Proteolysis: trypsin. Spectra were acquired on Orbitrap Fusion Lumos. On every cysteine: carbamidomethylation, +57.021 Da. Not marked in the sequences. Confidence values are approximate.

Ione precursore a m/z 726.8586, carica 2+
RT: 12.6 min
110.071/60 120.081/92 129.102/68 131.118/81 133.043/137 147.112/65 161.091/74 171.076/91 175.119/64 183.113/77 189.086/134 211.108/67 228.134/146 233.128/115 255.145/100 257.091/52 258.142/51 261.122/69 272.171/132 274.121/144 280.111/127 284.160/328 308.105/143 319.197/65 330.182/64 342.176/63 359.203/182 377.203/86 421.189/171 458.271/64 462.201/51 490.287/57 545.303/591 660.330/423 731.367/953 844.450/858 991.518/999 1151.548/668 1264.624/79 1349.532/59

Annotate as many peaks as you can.
m/z 175.119: y(1) +R
m/z 272.171: y(2) +P
m/z 359.203: y(3) +S
m/z 458.271: y(4) +V
m/z 545.303: y(5) +S
m/z 660.330: y(6) +D
m/z 731.367: y(7) +A
m/z 844.450: y(8) +L
m/z 991.518: y(9) +F
m/z 1151.548: y(10) +C
m/z 1264.624: y(11) +L
m/z 189.086: b(2) +ST
m/z 462.201: b(4) +LC
m/z 255.145: y(2)-NH3
m/z 342.176: y(3)-NH3
m/z 171.076: b(2)-H2O
m/z 284.160: b(3)-H2O
m/z 161.091: a(2)
m/z 274.121: int(LC)
m/z 280.111: int(CF-CO)
m/z 308.105: int(CF)
m/z 421.189: int(LCF)
m/z 120.081: F immonium
m/z 133.043: C(cam) immonium

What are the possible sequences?
1. STLCFLADSVSPR: 0.99

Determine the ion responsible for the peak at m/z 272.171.
m/z 272.171 is y(2): the last 2 residues (PR), charge 1+.

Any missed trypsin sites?
None present.

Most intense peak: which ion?
m/z 991.518, ion y(9), the last 9 residues (FLADSVSPR), charge 1+.

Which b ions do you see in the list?
b2 and b4.